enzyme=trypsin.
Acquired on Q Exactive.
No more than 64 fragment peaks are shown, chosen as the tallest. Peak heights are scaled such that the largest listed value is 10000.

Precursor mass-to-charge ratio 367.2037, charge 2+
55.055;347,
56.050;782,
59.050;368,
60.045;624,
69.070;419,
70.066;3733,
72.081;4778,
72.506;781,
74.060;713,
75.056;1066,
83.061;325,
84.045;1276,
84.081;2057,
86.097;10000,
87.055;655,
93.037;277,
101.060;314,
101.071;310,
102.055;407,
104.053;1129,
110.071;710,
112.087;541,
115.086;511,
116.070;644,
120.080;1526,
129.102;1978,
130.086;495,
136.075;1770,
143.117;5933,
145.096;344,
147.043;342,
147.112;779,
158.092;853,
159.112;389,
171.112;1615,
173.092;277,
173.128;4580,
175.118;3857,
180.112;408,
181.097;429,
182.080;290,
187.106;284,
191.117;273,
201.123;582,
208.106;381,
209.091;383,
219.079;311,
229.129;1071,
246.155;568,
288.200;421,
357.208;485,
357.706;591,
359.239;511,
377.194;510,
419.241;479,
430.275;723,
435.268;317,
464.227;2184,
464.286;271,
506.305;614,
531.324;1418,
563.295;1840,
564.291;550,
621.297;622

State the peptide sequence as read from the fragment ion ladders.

Precursor m/z 367.2037 at 2+ works out to 732.393 Da neutral mass.

We read the y series from the C-terminus, starting from water plus a proton (19.018):
y1 175.118: +156.100 = R
y2 246.155: +71.037 = A
y3 377.194: +131.039 = M
y4 464.227: +87.033 = S
y5 563.295: +99.068 = V
Interval from the last y ion to the full peptide (MH+): 170.11 = a mass that would fit A + V, or G + L/I

b series, reading in from the N-terminus, initial value a proton (1.007):
b2 171.112: +170.105 = a mass that would fit A + V, or G + L/I
b? 357.208: +186.096 = a mass that would fit W, or S + V
Spacing between the final b ion and MH+ minus water: 358.18 = an unread stretch

The steps fix <170.105>VSMAR, where a mass stands for residues that they leave open.

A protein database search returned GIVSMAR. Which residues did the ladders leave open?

GI weighs 170.106, for the gap of 170.105.
Calculated mass 732.395 Da; observed 732.393 Da.

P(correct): 98%
What each peak is: 60.045 is Imm-S, 72.081 is Imm-V, 86.097 is Imm-L/I, 104.053 is Imm-M, 112.087 is Imm-R-NH3, 143.117 is a2, 158.092 is y1-NH3, 159.112 is int. VS-CO, 171.112 is b2, 175.118 is y1, 187.106 is int. VS, 219.079 is int. SM, 229.129 is y2-NH3, 246.155 is y2, 357.208 is b4, 377.194 is y3, 464.227 is y4, 563.295 is y5